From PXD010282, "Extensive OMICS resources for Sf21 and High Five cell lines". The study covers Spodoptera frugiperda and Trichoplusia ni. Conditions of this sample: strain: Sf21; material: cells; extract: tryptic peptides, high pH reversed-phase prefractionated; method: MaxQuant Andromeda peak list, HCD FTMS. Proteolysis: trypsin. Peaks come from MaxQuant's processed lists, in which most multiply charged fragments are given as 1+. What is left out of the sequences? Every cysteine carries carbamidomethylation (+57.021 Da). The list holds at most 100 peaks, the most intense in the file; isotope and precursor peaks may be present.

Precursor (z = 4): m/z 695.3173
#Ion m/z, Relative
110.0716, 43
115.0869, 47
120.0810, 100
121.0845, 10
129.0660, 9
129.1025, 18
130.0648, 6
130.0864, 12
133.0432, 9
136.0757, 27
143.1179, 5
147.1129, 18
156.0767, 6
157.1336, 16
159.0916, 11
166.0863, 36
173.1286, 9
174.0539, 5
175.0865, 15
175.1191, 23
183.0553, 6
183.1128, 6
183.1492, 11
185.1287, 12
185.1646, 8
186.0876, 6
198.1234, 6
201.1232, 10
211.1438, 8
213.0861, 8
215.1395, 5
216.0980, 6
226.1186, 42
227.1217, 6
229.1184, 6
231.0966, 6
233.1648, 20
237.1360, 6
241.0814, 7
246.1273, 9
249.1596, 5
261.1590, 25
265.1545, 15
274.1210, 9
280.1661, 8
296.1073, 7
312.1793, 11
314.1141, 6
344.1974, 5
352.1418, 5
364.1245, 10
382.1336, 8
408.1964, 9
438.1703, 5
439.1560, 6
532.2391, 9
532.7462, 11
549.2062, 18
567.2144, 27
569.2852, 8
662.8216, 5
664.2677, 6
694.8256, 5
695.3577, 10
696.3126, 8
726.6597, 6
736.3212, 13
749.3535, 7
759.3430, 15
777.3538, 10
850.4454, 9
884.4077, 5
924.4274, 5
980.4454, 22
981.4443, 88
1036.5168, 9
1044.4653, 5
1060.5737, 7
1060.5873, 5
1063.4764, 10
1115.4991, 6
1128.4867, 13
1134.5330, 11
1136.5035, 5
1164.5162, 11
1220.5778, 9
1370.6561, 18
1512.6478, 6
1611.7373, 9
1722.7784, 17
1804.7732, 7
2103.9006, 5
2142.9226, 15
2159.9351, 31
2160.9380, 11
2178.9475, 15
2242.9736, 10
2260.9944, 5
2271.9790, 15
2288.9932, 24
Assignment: EDHGQPLFGCQFNHHLGEGQPQVF
Confidence: secure
Could also be: none found
Modified residues: only the fixed ones | Calculated monoisotopic mass: 2777.2405 Da | Precursor error: -0.1 ppm | Matched intensity: 38% | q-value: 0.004 | Termini: one end was not made by the enzyme | Order not fixed by the main ion series: E1-H3, C10-H15, L16-E18, G19-Q20, P21-Q22
Peak assignments: immonium F (120.0810), b9 (981.4443), immonium H (110.0716), y1 (166.0863), b5 (567.2144), b20 (2288.9932), b5-H2O (549.2062), y2 (265.1545), b20-NH3 (2271.9790), b7-H2O (759.3430), b19-H2O (2142.9226), b7 (777.3538), b3-H2O (364.1245), immonium F isotope (121.0845), immonium C(cam) (133.0432), b3 (382.1336), a7 (749.3535), b15 (1804.7732), b6 (664.2677), b13-H2O (1512.6478), b4 (439.1560), b18 (2103.9006), DHGQ internal (438.1703), a20 (2260.9944), b8 (924.4274)